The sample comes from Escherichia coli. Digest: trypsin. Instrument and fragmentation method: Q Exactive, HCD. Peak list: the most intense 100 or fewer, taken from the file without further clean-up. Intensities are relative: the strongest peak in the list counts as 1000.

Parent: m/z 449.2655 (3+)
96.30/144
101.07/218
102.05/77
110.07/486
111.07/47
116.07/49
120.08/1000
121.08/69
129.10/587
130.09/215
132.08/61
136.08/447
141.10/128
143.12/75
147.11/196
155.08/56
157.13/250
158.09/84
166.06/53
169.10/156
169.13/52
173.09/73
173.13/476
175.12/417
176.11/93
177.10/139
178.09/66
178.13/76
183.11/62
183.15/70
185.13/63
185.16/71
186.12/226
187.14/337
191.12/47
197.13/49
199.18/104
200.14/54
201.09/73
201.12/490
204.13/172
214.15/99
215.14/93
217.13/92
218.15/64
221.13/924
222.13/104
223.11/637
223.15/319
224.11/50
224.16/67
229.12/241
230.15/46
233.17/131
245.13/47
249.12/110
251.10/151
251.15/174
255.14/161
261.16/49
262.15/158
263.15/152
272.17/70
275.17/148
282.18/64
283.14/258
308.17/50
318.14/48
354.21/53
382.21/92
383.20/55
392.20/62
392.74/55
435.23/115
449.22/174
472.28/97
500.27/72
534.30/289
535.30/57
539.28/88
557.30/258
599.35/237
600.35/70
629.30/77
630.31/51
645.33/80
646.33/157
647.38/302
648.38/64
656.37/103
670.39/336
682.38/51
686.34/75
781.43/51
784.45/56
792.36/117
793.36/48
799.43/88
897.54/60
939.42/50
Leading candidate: TFSIIK[Carbamidomethyl]PNAVAK, probability 75%; or none of these, probability 25%
Measured neutral mass: 1344.775 Da
Peaks accounted for:
y1 147.11
y2 218.15
y6 599.35
y7 784.45
y7++ 392.74
y8 897.54
b2 249.12
y1-H2O 129.10
y1-NH3 130.09
y2-H2O 200.14
y2-NH3 201.12
b3-H2O 318.14
a2 221.13
int. PNA 283.14
int. PNAV 382.21
imm(F) 120.08
imm(F) M+1 121.08
a2 M+1 222.13
y6 M+1 600.35